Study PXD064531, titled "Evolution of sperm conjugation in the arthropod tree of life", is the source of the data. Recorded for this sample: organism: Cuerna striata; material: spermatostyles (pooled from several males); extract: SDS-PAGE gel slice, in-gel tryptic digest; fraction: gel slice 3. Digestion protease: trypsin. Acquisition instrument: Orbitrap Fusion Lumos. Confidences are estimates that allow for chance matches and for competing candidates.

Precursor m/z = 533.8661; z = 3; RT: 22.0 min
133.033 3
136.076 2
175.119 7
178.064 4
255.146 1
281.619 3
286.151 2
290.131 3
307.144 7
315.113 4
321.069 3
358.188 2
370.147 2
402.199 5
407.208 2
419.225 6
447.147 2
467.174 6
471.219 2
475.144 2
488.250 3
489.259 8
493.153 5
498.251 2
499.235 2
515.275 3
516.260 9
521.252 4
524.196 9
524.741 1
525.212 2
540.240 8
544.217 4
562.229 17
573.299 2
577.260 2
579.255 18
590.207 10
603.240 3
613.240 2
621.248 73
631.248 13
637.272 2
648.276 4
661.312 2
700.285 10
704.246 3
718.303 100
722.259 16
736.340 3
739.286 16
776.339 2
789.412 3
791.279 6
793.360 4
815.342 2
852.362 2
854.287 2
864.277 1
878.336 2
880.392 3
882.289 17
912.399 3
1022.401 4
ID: KGSEC[+57.0215]C[+57.0215]C[+57.0215]PPGC[+57.0215]C[+57.0215]K
Estimated confidence: almost certain
Mods: carbamidomethylation on C5, carbamidomethylation on C6, carbamidomethylation on C7, carbamidomethylation on C11 and carbamidomethylation on C12; Chemical formula: C59H98N20O22S5; Monoisotopic mass: 1598.5768 Da; Error: -0.2 ppm; Intensity explained: 58%; Neutral mass: 1598.576 Da; Residues the ladder does not order: K1-E4, C12-K13
Peaks accounted for:
133.033 3 unassigned
136.076 2 unassigned
175.119 7 unassigned
178.064 4 unassigned
255.146 1 b3-H2O
281.619 3 b5(2+)
286.151 2 unassigned
290.131 3 unassigned
307.144 7 y2
315.113 4 PGC[+57.0215] internal
321.069 3 C[+57.0215]C[+57.0215] internal
358.188 2 unassigned
370.147 2 unassigned
402.199 5 b4
407.208 2 unassigned
419.225 6 unassigned
447.147 2 unassigned
467.174 6 y3
471.219 2 unassigned
475.144 2 PGC[+57.0215]C[+57.0215] internal
488.250 3 unassigned
489.259 8 unassigned
493.153 5 unassigned
498.251 2 unassigned
499.235 2 unassigned
515.275 3 unassigned
516.260 9 unassigned
521.252 4 unassigned
524.196 9 y4
524.741 1 unassigned
525.212 2 unassigned
540.240 8 unassigned
544.217 4 b5-H2O
562.229 17 b5
573.299 2 unassigned
577.260 2 unassigned
579.255 18 unassigned
590.207 10 unassigned
603.240 3 unassigned
613.240 2 unassigned
621.248 73 y5
631.248 13 unassigned
637.272 2 unassigned
648.276 4 unassigned
661.312 2 unassigned
700.285 10 unassigned
704.246 3 b6-H2O
718.303 100 y6
722.259 16 b6
736.340 3 unassigned
739.286 16 unassigned
776.339 2 unassigned
789.412 3 unassigned
791.279 6 unassigned
793.360 4 unassigned
815.342 2 unassigned
852.362 2 unassigned
854.287 2 unassigned
864.277 1 b7-H2O
878.336 2 y7
880.392 3 unassigned
882.289 17 b7
912.399 3 unassigned
1022.401 4 unassigned